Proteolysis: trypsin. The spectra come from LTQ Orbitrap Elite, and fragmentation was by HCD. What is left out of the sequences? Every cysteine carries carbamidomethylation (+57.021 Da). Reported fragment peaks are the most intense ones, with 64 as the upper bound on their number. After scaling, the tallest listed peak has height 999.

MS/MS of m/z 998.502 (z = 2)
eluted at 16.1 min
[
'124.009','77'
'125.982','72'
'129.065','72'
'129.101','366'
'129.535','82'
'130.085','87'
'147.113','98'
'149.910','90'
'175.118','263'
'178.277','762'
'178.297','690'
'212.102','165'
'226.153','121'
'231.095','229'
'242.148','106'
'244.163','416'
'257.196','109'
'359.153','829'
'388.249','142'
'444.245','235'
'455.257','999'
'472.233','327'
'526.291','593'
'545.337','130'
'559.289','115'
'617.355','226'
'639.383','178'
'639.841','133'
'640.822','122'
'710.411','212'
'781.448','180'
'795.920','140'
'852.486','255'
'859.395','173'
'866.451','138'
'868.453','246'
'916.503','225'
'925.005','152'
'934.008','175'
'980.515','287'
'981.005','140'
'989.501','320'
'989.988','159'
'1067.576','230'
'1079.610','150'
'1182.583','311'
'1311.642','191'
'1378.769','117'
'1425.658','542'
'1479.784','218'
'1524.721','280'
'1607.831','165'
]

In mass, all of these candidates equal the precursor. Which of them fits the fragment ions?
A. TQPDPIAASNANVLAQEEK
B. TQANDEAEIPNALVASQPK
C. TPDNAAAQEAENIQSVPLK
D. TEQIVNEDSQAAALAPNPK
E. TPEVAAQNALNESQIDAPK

D, i.e. TEQIVNEDSQAAALAPNPK. The counts of b and y ions that match are 1 for A, 2 for B, 1 for C, 12 for D and 2 for E.

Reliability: very high
Assignments: 129.10 (y1-H2O+), 130.09 (y1-NH3+), 147.11 (y1+), 212.10 (int(PN)), 226.15 (y2-H2O+), 231.10 (b2+), 242.15 (int(QI)), 244.16 (y2+), 359.15 (b3+), 455.26 (y4+), 472.23 (b4+), 526.29 (y5+), 710.41 (y7+), 781.45 (y8+), 852.49 (y9+), 989.99 (precursor-NH3++), 1067.58 (y11+), 1311.64 (y13+)